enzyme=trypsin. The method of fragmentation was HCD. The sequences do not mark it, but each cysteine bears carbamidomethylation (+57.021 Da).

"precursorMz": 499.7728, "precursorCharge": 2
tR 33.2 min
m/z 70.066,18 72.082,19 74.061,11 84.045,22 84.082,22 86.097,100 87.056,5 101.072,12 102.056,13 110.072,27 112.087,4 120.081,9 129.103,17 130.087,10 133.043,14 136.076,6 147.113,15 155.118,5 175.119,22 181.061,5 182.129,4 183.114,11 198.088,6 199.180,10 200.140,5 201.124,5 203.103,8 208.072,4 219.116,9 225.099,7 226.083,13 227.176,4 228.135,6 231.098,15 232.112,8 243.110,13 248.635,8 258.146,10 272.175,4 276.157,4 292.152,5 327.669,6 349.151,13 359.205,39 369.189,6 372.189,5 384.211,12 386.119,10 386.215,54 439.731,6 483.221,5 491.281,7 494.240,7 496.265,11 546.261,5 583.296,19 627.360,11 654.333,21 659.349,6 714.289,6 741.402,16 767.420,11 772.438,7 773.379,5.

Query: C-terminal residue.
R, arginine.

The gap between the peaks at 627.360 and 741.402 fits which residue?
The difference is 114.042, which corresponds to asparagine (N), residue mass 114.043.

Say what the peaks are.
86.097 (imm. L/I); 386.215 (y3); 84.045 (imm. Q-NH3); 175.119 (y1); 70.066 (imm. P); 741.402 (y6); 101.072 (imm. Q); 627.360 (y5); 258.146 (b3); 369.189 (y3-NH3); 483.221 (b5-NH3); 372.189 (b4); 87.056 (imm. N); 112.087 (imm. R-NH3)

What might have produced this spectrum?
SGLNQIPNR
How sure: very high

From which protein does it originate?
Pre-mRNA-processing-splicing factor 8 (PRPF8, Q6P2Q9), residues 1524 to 1532.

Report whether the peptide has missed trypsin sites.
There are none.

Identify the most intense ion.
m/z: 86.097 | Ion: imm. L/I | Description: the immonium ion of leucine or isoleucine